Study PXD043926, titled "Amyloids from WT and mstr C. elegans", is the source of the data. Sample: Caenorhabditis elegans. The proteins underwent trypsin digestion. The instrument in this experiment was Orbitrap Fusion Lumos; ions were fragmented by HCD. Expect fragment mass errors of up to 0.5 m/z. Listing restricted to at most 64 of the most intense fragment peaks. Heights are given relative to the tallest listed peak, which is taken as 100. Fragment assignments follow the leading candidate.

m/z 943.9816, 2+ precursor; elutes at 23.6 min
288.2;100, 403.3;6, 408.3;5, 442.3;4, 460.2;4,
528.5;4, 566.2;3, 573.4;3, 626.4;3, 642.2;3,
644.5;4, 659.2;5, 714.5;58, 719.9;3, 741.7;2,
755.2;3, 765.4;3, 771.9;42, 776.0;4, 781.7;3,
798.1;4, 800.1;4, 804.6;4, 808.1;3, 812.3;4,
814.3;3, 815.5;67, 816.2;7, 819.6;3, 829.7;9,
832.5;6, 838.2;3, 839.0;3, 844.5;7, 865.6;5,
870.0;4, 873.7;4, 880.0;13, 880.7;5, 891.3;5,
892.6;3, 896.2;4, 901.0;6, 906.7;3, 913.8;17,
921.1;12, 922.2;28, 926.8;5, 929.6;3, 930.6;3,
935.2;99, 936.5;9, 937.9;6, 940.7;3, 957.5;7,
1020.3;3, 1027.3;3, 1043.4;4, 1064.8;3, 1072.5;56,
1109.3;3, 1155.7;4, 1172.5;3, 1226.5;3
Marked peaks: 288.2 (y2), 403.3 (y3), 815.5 (y7), 930.6 (y8), 714.5 (y13++), 771.9 (y14++), 829.7 (y15++), 880.0 (y16++), 460.2 (b4), 573.4 (b5), 844.5 (b8), 957.5 (b9), 1072.5 (b10), 1155.7 (y10-NH3), 442.3 (b4-H2O), 626.4 (b6-H2O), 935.2 (p-H2O++)
Suggested sequence: KTDDLAAELDGAQRDLR
Est. probability: 99%
Modifications: none | Chemical formula: C77H131N25O30 | Mass error: -0.4 ppm | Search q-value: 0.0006 | Organism: Caenorhabditis elegans | Residues whose order the peaks leave open: A6-E8, G11-R14, L16-R17